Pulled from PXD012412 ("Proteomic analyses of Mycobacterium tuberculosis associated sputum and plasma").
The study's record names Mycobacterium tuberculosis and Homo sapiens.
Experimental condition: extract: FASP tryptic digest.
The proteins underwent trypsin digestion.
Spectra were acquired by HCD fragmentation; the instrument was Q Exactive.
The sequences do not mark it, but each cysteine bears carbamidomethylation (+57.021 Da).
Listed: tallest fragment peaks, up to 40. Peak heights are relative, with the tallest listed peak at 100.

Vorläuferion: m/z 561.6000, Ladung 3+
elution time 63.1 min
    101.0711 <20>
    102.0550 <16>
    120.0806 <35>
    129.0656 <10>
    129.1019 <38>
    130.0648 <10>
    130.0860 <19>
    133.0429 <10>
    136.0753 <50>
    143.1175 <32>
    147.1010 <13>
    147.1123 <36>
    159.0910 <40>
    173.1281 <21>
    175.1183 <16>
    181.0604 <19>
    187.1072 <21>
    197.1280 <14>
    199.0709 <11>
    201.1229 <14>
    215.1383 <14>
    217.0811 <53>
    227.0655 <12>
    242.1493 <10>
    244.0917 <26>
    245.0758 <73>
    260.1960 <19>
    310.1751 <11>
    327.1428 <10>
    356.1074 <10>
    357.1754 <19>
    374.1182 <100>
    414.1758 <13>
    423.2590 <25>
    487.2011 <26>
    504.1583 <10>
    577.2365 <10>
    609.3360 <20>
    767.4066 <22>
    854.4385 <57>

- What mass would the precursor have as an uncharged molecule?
  Take the m/z, subtract 1.00728, multiply what remains by 3, and you get 1681.778 Da.

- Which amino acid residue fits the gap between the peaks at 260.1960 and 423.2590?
  Measured gap 163.0630 versus residue mass 163.0633: a match to tyrosine (Y).

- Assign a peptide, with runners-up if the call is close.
  * DEEIQDVSGTWYLK (99%)

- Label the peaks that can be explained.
  101.0711 [immonium Q] | 102.0550 [immonium E] | 129.1019 [y(1)-18] | 130.0860 [y(1)-17] | 136.0753 [immonium Y] | 147.1123 [y(1)] | 159.0910 [immonium W] | 187.1072 [internal VS] | 217.0811 [a(2)] | 227.0655 [b(2)-18] | 242.1493 [internal IQ] | 244.0917 [internal QD] | 245.0758 [b(2)] | 260.1960 [y(2)] | 356.1074 [b(3)-18] | 357.1754 [internal IQD] | 374.1182 [b(3)] | 423.2590 [y(3)] | 487.2011 [b(4)] | 609.3360 [y(4)] | 767.4066 [y(6)] | 854.4385 [y(7)]

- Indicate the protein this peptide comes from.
  Lipocalin-1 (LCN1, P31025, Homo sapiens), residues 25 to 38; the same sequence is also encoded elsewhere (other genes: 1).

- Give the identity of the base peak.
  m/z 374.1182 corresponds to b(3), i.e. the first 3 residues (DEE), charge 1+.